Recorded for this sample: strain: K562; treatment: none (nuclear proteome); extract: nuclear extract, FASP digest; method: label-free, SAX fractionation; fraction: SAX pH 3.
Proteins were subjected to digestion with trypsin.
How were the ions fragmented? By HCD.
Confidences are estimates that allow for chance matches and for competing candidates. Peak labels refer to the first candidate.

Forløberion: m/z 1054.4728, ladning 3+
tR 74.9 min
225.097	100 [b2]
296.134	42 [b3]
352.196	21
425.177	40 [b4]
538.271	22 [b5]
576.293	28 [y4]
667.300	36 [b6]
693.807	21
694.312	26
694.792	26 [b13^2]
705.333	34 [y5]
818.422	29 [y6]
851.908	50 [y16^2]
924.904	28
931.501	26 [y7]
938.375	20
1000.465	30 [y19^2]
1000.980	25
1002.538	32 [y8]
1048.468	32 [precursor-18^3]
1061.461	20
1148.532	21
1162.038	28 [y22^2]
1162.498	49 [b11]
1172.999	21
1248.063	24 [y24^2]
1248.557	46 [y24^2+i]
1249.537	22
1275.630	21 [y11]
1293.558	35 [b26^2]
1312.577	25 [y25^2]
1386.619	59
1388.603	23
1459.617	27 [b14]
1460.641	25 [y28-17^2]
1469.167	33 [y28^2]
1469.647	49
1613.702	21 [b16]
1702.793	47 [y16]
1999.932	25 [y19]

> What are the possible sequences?
SHAELEGN[Deamidated]GEHPEAPGSGEGSEALLEIC[Carbamidomethyl]QR
Match confidence: 0.99
Next best: -

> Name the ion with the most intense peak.
m/z: 225.097 | Ion: b2 | Description: the first 2 residues (SH), charge 1+

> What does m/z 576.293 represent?
Ion y4 is the peak at m/z 576.293: the last 4 residues (ICQR), charge 1+.

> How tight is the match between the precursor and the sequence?
Calculation gives m/z 1054.4741, hence an error of -1.2 ppm.